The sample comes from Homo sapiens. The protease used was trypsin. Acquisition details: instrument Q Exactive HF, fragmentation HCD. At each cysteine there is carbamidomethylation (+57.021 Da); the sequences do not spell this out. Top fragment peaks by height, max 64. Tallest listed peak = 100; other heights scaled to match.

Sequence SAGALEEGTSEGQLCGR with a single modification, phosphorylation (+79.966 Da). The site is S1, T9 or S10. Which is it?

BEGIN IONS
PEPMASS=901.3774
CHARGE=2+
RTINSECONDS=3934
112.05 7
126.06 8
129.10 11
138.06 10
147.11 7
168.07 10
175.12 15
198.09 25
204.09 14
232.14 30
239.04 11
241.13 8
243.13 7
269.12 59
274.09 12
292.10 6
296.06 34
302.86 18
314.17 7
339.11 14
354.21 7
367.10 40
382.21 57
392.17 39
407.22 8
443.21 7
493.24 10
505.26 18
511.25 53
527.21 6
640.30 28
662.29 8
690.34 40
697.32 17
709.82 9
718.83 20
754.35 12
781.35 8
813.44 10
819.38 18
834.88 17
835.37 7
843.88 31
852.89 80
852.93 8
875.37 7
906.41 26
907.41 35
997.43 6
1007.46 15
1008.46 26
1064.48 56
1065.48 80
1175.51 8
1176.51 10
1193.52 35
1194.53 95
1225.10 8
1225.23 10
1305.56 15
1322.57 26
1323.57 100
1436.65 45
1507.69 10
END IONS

The site is S1, that is, S(ph)AGALEEGTSEGQLCGR. Looking at b4 at 367.10, y10 at 1064.48 and y11 at 1193.52, the match is with S1, not with T9. Ion evidence (b4 at 367.10, y10 at 1064.48 and y11 at 1193.52) fits S1, not S10.

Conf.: 99%
Labelled peaks: 175.12: y1 | 198.09: b3-H3PO4 | 232.14: y2 | 239.04: b2 | 243.13: internal LE | 269.12: b4-H3PO4 | 296.06: b3 | 314.17: internal ALE | 339.11: a4 | 367.10: b4 | 382.21: b5-H3PO4 | 392.17: y3 | 443.21: internal ALEE | 505.26: y4 | 511.25: b6-H3PO4 | 640.30: b7-H3PO4 | 690.34: y6 | 697.32: b8-H3PO4 | 819.38: y7 | 906.41: y8 | 1007.46: y9 | 1064.48: y10 | 1175.51: y11-H2O | 1176.51: y11-H2O isotope | 1193.52: y11 | 1322.57: y12